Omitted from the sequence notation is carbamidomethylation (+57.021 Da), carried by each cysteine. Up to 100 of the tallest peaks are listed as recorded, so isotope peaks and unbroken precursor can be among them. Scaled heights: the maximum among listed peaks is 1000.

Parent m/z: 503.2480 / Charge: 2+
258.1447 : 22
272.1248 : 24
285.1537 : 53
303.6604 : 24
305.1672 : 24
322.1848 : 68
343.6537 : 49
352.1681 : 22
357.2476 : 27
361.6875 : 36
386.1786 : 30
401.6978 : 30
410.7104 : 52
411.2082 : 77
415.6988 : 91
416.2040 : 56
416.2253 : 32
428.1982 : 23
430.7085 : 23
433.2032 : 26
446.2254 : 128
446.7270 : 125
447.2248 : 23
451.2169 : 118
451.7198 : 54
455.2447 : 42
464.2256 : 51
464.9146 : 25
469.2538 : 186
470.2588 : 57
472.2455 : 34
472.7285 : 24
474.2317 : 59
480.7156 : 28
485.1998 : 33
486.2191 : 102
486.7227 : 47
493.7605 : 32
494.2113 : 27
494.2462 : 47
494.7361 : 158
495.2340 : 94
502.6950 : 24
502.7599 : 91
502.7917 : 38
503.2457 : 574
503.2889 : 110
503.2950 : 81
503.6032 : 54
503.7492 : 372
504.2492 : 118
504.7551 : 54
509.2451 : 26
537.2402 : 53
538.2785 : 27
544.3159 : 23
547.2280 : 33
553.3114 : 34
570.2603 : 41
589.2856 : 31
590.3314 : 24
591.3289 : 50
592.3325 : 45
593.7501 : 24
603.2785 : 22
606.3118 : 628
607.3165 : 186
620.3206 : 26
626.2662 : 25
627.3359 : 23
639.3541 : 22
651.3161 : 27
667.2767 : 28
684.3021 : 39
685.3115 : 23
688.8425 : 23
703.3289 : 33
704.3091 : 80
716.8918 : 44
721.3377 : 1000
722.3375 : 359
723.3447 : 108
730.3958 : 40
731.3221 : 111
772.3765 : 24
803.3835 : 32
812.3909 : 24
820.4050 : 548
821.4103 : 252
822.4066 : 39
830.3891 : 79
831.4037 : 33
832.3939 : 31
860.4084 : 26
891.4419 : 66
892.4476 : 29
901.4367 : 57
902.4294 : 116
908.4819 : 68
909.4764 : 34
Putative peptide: NAVDHFFR
Probability: 99%
Elemental formula: C46H64N14O12 | Monoisotopic mass: 1004.4828 Da | Precursor error: -1.4 ppm | Intensity explained: 61% | Bond coverage: 6 of 7 | Protein match: Uroporphyrinogen-III synthase (BB050_01962, A0A1G5K631) | Location: 66-73
Fragment annotation: y2 = 322.1848 | y3 = 469.2538 | y4 = 606.3118 | y4^2+ = 303.6604 | y5 = 721.3377 | y6 = 820.4050 | y6^2+ = 410.7104 | y7 = 891.4419 | y7^2+ = 446.2254 | b3 = 285.1537 | b5 = 537.2402 | b6 = 684.3021 | y4-NH3 = 589.2856 | y5-H2O = 703.3289 | y5-NH3 = 704.3091 | y5-H2O^2+ = 352.1681 | y6-NH3 = 803.3835 | y6-H2O^2+ = 401.6978 | b6-NH3 = 667.2767 | a5 = 509.2451 | precursor-H2O^2+ = 494.2462 | precursor-NH3^2+ = 494.7361 | precursor^2+ = 503.2457 | internal-DHFF = 547.2280 | y7^2+ M+1 = 446.7270 | y7^2+ M+2 = 447.2248 | y3 M+1 = 470.2588 | precursor-NH3^2+ M+1 = 495.2340 | y4 M+1 = 607.3165 | b6 M+1 = 685.3115 | y5 M+1 = 722.3375 | y5 M+2 = 723.3447 | y6 M+1 = 821.4103 | y6 M+2 = 822.4066 | y7 M+1 = 892.4476

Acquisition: Taxonomy: Flavobacterium sp. F52. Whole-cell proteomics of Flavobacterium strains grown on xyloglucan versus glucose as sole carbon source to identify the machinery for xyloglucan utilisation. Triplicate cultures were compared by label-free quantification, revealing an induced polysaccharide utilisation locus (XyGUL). The peptides result from digestion with trypsin. Acquisition was done on Orbitrap Fusion.